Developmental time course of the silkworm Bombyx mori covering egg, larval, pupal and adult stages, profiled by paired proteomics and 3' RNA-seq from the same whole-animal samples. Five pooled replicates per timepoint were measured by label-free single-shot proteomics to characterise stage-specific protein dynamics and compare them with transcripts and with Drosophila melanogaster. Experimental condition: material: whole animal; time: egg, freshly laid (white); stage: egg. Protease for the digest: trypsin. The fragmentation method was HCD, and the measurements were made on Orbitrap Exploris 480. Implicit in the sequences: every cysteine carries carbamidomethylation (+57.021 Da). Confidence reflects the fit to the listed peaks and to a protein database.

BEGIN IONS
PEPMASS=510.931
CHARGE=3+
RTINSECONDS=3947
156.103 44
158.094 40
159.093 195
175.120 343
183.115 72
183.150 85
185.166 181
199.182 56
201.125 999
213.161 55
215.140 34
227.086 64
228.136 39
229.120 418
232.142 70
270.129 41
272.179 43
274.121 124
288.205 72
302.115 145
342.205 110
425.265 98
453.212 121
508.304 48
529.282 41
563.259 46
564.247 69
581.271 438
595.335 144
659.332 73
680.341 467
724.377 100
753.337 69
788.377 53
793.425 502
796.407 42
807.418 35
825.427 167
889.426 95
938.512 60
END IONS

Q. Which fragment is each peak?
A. 175.120 -> y1 +R, 288.205 -> y2 +L, 425.265 -> y3 +H, 659.332 -> y5 +SM[+15.9949], 788.377 -> y6 +E, 889.426 -> y7 +T, 529.282 -> b4, 158.094 -> y1-NH3, 508.304 -> y4-CH4SO, 595.335 -> y5-CH4SO, 724.377 -> y6-CH4SO, 825.427 -> y7-CH4SO, 938.512 -> y8-CH4SO, 159.093 -> imm W

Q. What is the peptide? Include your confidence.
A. KVDWLTESM[+15.9949]HLR (99%)

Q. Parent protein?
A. Eukaryotic initiation factor 4A (692781, Q1HPW2), residues 298 to 309.

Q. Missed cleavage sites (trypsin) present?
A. Missed cleavage count: 1; located after K1.

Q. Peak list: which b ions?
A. b4.

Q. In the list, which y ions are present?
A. y1, y2, y3, y5, y6 and y7.